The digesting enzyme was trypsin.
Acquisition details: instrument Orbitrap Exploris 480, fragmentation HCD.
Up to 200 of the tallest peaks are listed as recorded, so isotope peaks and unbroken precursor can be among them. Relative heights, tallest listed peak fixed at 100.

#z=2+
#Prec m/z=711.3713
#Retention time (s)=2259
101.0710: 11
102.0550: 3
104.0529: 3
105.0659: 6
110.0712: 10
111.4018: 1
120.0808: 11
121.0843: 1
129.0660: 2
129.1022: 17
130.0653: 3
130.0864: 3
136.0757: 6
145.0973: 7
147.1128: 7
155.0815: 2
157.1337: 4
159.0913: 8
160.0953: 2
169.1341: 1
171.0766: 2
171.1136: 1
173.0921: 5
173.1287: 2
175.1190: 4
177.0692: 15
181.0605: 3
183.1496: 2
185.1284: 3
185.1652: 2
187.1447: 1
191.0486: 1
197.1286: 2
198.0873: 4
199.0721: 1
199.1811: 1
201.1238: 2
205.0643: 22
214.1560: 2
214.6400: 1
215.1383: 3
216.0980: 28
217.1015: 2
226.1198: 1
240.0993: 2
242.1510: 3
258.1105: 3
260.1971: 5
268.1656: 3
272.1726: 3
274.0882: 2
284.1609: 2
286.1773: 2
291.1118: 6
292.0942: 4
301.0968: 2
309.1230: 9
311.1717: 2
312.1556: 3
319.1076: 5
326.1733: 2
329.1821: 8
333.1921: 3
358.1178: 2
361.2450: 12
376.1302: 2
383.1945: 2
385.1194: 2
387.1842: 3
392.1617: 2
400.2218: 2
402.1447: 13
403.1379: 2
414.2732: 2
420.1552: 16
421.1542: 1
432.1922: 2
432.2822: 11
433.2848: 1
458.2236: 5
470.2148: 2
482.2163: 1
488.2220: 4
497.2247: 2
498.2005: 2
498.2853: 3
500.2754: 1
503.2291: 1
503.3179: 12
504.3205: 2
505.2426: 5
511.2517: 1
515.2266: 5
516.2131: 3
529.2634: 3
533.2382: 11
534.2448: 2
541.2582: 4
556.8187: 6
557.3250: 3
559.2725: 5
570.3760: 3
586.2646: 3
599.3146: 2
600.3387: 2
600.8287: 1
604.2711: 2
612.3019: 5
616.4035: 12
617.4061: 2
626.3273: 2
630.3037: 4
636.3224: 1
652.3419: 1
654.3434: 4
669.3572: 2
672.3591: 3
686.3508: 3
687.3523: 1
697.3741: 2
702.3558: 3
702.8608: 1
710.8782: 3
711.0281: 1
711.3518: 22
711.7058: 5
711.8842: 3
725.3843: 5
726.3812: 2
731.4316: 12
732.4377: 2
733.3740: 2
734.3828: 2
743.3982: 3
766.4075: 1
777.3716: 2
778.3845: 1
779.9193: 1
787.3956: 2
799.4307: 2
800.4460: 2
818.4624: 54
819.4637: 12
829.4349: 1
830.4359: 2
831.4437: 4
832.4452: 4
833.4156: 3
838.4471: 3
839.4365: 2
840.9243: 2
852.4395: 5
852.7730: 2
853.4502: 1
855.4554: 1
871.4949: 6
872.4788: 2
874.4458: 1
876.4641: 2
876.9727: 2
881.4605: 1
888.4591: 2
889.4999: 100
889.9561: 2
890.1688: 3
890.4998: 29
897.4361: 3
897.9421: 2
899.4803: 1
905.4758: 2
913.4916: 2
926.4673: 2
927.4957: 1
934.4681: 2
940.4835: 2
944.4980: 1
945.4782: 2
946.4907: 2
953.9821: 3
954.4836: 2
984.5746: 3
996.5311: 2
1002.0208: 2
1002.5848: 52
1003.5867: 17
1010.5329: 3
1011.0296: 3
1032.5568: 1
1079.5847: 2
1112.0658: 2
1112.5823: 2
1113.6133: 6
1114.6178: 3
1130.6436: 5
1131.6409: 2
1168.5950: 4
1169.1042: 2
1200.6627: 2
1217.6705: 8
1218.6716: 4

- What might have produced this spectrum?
  TCSQLASDIAATLK
Confidence in the match: secure

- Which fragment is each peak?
  889.4999 (y9) | 818.4624 (y8) | 1002.5848 (y10) | 890.4998 (y9 13C) | 216.0980 (internal SQ) | 205.0643 (b2) | 129.1022 (y1-18) | 1003.5867 (y10 13C) | 420.1552 (b4) | 177.0692 (a2) | 402.1447 (b4-18) | 731.4316 (y7) | 361.2450 (y3) | 503.3179 (y5) | 819.4637 (y8 13C) | 616.4035 (y6) | 533.2382 (b5) | 101.0710 (imm(Q)) | 432.2822 (y4) | 329.1821 (internal SQL) | 1217.6705 (y12) | 145.0973 (internal AT-28) | 147.1128 (y1) | 556.8187 (y11-18^2+) | 1113.6133 (y11-17) | 871.4949 (y9-18) | 505.2426 (a5) | 260.1971 (y2) | 173.0921 (internal AT) | 515.2266 (b5-18) | 319.1076 (internal CSQ) | 1130.6436 (y11) | 157.1337 (internal LA-28) | 292.0942 (b3) | 1218.6716 (y12 13C) | 198.0873 (internal SQ-18) | 130.0864 (y1-17) | 586.2646 (b6-18) | 557.3250 (y11-18^2+ 13C) | 242.1510 (internal QL) | 984.5746 (y10-18) | 185.1284 (internal LA) | 1114.6178 (y11-17 13C) | 268.1656 (internal ATL-18) | 516.2131 (b5-17) | 215.1383 (internal TL) | 600.3387 (y12-18^2+) | 604.2711 (b6) | 732.4377 (y7 13C) | 872.4788 (y9-17) | 432.1922 (internal CSQL) | 155.0815 (internal AT-18) | 197.1286 (internal TL-18) | 274.0882 (b3-18) | 800.4460 (y8-18) | 504.3205 (y5 13C) | 400.2218 (internal SQLA) | 392.1617 (a4) | 534.2448 (b5 13C) | 1131.6409 (y11 13C) | 311.1717 (internal SQL-18) | 301.0968 (internal CSQ-18) | 286.1773 (internal ATL) | 214.1560 (internal QL-28) | 617.4061 (y6 13C) | 414.2732 (y4-18) | 217.1015 (internal SQ 13C) | 187.1447 (internal TL-28) | 433.2848 (y4 13C) | 600.8287 (y12-17^2+) | 191.0486 (internal CS)

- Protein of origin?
  Polysaccharide export protein (Amuc_2077, B2UPB5), residues 116 to 129.

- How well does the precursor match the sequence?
  Theoretical m/z 711.3689; mass error +3.4 ppm.

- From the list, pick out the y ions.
  y1, y2, y3, y4, y5, y6, y7, y8, y9, y10, y11 and y12.